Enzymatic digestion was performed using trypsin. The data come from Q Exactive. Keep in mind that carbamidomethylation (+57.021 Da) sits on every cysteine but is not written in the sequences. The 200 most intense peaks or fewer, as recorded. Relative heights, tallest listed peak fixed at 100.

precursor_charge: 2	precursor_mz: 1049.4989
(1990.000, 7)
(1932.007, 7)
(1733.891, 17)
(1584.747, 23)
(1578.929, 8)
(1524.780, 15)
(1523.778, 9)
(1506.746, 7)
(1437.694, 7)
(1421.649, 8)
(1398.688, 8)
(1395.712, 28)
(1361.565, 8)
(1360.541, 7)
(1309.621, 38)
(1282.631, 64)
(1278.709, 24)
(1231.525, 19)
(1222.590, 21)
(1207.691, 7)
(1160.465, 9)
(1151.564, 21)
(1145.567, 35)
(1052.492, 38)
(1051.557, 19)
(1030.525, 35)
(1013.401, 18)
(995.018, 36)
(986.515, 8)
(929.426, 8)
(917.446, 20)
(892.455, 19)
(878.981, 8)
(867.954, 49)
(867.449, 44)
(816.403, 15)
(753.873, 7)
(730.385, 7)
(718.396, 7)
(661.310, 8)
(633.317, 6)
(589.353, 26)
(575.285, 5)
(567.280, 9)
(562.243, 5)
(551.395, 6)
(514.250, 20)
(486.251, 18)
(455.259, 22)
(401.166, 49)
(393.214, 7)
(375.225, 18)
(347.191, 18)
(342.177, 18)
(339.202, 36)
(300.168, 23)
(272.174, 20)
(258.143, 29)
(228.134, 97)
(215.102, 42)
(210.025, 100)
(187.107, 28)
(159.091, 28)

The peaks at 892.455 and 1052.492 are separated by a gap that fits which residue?
With a residue mass of 160.031, cysteine (C) with carbamidomethylation matches the gap of 160.037.

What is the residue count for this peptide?
Residues: 19.

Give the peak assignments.
a2	187.107
b2	215.102
a3	258.143
y3	375.225
b4	401.166
a5	486.251
b5	514.250
y10-H2O++	567.280
y5	589.353
b6	661.310
y6	718.396
y8	892.455
b9-H2O	929.426
y9	1052.492
y10	1151.564
y11	1222.590
y12	1309.621
y13	1437.694
y14	1584.747

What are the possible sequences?
DVADLFQSAVCSSETLVEK
Estimated confidence: 0.90

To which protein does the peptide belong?
Albumin 1 (alb1, P21848), residues 83 to 101; number of other genes with the same peptide: 2.

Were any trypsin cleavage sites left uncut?
None were missed.

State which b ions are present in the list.
b2, b4, b5 and b6.

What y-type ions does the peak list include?
y3, y5, y6, y8, y9, y10, y11, y12, y13 and y14.